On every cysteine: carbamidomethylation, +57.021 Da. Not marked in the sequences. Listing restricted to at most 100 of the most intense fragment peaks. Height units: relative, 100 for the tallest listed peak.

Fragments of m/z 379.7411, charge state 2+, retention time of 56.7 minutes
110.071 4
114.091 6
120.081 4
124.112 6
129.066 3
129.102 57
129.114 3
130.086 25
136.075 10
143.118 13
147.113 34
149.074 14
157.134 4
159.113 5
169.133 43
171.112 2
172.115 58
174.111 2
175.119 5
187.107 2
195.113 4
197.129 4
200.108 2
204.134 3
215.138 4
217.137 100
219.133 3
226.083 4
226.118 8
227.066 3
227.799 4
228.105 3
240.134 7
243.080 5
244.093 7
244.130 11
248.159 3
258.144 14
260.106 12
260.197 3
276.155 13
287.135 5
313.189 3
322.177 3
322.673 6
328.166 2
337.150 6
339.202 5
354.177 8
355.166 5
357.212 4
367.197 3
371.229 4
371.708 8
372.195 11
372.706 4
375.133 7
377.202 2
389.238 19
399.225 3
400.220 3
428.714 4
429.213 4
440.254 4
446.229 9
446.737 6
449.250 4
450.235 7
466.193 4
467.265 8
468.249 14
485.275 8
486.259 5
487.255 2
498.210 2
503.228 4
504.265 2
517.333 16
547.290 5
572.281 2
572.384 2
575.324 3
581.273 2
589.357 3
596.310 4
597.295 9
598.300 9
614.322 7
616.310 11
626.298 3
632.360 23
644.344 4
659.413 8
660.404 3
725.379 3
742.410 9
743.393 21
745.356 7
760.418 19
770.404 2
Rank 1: VSAQILK 90%
Elemental formula: C34H63N9O10
Precursor error: -2.8 ppm
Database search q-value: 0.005
Stretches of unproven order: Q4-I5
Peak identities:
y1-H2O+: 129.102
y1+: 147.113
y1-NH3+: 130.086
b3+: 258.144
y6+: 659.413
b3-H2O+: 240.134
a2+: 159.113
precursor-NH3++: 371.229
y2+: 260.197
b2+: 187.107
y5+: 572.384

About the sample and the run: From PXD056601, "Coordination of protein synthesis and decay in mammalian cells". Source species: Mus musculus. Proteolytic enzyme: trypsin. The instrument in this experiment was Orbitrap Exploris 480; ions were fragmented by HCD.